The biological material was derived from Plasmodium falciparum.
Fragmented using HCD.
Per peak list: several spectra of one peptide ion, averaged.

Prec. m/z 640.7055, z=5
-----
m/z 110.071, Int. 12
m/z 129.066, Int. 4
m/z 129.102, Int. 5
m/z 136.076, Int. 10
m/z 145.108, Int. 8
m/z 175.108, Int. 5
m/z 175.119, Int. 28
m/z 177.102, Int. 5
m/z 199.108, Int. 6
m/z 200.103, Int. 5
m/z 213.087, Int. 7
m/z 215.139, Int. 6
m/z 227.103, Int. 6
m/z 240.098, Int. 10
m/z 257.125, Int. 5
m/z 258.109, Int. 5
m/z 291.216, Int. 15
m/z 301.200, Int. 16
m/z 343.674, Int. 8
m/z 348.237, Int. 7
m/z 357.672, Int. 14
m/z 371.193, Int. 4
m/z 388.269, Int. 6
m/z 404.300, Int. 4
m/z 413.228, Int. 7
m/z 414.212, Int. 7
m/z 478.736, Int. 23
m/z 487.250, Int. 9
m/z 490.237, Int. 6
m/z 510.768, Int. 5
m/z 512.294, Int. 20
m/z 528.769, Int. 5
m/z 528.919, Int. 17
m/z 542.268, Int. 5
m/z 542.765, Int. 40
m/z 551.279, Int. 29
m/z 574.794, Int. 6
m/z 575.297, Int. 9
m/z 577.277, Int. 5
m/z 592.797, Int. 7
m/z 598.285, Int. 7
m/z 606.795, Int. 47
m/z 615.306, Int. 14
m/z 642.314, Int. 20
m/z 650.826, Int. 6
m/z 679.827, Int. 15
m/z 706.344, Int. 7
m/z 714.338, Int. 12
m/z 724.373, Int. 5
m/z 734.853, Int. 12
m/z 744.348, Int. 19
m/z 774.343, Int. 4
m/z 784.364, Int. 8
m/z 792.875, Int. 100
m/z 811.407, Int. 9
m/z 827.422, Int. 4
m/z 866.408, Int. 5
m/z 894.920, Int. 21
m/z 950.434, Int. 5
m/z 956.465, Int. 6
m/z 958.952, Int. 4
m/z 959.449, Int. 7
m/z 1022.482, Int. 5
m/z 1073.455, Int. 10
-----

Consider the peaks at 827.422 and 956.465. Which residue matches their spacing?
A gap of 129.043 fits glutamate (E), residue mass 129.043.

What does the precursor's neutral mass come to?
Mass (neutral) 3198.491 Da, computed as (m/z − 1.00728) × 5.

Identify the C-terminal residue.
Arginine (R)

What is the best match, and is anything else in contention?
1. [+144.1021]-GVM[+15.9949]EHLEQQAQGFPEEFRDSPDVTHR 99%

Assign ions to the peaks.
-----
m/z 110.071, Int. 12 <immonium H>
m/z 129.066, Int. 4 <unassigned>
m/z 129.102, Int. 5 <unassigned>
m/z 136.076, Int. 10 <unassigned>
m/z 145.108, Int. 8 <whole tag>
m/z 175.108, Int. 5 <unassigned>
m/z 175.119, Int. 28 <y1>
m/z 177.102, Int. 5 <unassigned>
m/z 199.108, Int. 6 <internal PE-CO>
m/z 200.103, Int. 5 <internal QA>
m/z 213.087, Int. 7 <internal PD>
m/z 215.139, Int. 6 <unassigned>
m/z 227.103, Int. 6 <internal PE>
m/z 240.098, Int. 10 <internal EQ-H2O>
m/z 257.125, Int. 5 <internal QQ>
m/z 258.109, Int. 5 <internal EQ>
m/z 291.216, Int. 15 <unassigned>
m/z 301.200, Int. 16 <b2>
m/z 343.674, Int. 8 <unassigned>
m/z 348.237, Int. 7 <unassigned>
m/z 357.672, Int. 14 <b5++>
m/z 371.193, Int. 4 <internal LEQ>
m/z 388.269, Int. 6 <unassigned>
m/z 404.300, Int. 4 <unassigned>
m/z 413.228, Int. 7 <y3>
m/z 414.212, Int. 7 <b6++>
m/z 478.736, Int. 23 <b7++>
m/z 487.250, Int. 9 <unassigned>
m/z 490.237, Int. 6 <unassigned>
m/z 510.768, Int. 5 <unassigned>
m/z 512.294, Int. 20 <y4>
m/z 528.769, Int. 5 <unassigned>
m/z 528.919, Int. 17 <y13+++>
m/z 542.268, Int. 5 <unassigned>
m/z 542.765, Int. 40 <b8++>
m/z 551.279, Int. 29 <unassigned>
m/z 574.794, Int. 6 <unassigned>
m/z 575.297, Int. 9 <unassigned>
m/z 577.277, Int. 5 <b4>
m/z 592.797, Int. 7 <unassigned>
m/z 598.285, Int. 7 <b9-NH3++>
m/z 606.795, Int. 47 <b9++>
m/z 615.306, Int. 14 <y10++>
m/z 642.314, Int. 20 <b10++>
m/z 650.826, Int. 6 <unassigned>
m/z 679.827, Int. 15 <y11++>
m/z 706.344, Int. 7 <b11++>
m/z 714.338, Int. 12 <b5>
m/z 724.373, Int. 5 <y6>
m/z 734.853, Int. 12 <b12++>
m/z 744.348, Int. 19 <y12++>
m/z 774.343, Int. 4 <internal PEEFRD>
m/z 784.364, Int. 8 <y13-NH3++>
m/z 792.875, Int. 100 <y13++>
m/z 811.407, Int. 9 <y7>
m/z 827.422, Int. 4 <b6>
m/z 866.408, Int. 5 <y14++>
m/z 894.920, Int. 21 <y15++>
m/z 950.434, Int. 5 <y16-NH3++>
m/z 956.465, Int. 6 <b7>
m/z 958.952, Int. 4 <y16++>
m/z 959.449, Int. 7 <y16++ iso1>
m/z 1022.482, Int. 5 <unassigned>
m/z 1073.455, Int. 10 <unassigned>
-----

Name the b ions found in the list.
b2, b4, b5, b6, b7, b8, b9, b10, b11 and b12.

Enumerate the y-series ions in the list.
y1, y3, y4, y6, y7, y10, y11, y12, y13, y14, y15 and y16.

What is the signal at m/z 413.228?
Ion y3 is the peak at m/z 413.228: the last 3 residues (THR), charge 1+.